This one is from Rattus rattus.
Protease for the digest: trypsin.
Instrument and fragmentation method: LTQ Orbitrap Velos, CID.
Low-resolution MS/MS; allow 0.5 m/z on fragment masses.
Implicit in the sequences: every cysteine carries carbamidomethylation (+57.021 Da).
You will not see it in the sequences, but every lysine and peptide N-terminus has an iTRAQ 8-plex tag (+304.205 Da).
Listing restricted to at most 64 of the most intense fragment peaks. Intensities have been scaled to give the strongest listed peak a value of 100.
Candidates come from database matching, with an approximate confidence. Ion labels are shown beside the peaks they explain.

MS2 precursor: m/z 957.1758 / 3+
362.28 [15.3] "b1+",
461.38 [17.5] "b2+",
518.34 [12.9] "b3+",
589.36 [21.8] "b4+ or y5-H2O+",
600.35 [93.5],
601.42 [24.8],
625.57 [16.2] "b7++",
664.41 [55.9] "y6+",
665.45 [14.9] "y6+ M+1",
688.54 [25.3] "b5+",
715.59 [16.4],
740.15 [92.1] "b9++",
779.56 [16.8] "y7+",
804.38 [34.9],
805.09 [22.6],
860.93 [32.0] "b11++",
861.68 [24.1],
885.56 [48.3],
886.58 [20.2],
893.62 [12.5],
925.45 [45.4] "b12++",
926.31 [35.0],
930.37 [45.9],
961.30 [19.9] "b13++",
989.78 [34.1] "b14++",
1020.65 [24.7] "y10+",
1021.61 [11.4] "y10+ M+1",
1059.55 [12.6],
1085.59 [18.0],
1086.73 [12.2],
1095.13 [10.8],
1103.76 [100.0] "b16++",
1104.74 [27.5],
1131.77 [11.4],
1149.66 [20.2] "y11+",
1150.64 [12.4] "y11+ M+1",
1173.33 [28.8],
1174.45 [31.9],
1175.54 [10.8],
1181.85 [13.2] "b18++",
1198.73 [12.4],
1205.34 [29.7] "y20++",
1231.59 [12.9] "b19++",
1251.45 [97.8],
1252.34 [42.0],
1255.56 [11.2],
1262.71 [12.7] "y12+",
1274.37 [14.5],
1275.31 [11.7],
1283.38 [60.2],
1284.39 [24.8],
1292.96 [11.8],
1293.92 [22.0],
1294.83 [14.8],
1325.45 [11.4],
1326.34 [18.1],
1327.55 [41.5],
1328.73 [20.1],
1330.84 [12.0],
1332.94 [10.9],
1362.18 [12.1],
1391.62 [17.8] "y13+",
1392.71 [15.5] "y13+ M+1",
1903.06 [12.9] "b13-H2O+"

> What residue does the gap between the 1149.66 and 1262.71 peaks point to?
Observed difference: 113.05. Matching residue: leucine or isoleucine (L/I). Residue mass: 113.08.

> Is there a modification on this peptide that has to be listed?
Yes. Modification entry: oxidation on M21.

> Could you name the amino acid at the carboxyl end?
Arginine, R.

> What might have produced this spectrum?
#1 GVGAVKENDEIEAGIDGVVSM(ox)R, probability 99%

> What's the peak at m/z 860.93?
The peak at m/z 860.93 is b11++: the first 11 residues (GVGAVKENDEI), charge 2+.

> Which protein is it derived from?
Oxaloacetate tautomerase FAHD1, mitochondrial (Fahd1, Q6AYQ8, Rattus norvegicus), residues 192 to 213.

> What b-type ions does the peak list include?
b1, b2, b3, b5, b7, b9, b11, b12, b13, b14, b16, b18 and b19.

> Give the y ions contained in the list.
y6, y7, y10, y11, y12, y13 and y20.